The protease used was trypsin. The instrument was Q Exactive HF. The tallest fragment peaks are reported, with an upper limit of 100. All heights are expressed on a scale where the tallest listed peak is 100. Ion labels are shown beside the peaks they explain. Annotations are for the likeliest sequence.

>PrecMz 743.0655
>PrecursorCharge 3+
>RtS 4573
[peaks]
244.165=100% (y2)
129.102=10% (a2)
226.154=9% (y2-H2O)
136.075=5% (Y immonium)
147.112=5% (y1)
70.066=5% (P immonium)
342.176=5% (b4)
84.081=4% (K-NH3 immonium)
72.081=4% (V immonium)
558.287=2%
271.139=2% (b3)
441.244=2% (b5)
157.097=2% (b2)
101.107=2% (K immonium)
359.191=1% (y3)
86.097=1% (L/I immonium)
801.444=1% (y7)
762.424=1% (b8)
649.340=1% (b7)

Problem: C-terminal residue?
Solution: Lysine, written K.

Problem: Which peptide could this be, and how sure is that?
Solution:
1) GVNAVAHLASPFYVTNVKDPK (prob. 99%)

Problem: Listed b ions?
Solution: b2, b3, b4, b5, b7 and b8.

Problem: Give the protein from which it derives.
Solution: D-lactaldehyde dehydrogenase (CNAG_02182, J9VN11), residues 77 to 97.

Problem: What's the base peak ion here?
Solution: mz=244.165; ion=y2; description=the last 2 residues (PK), charge 1+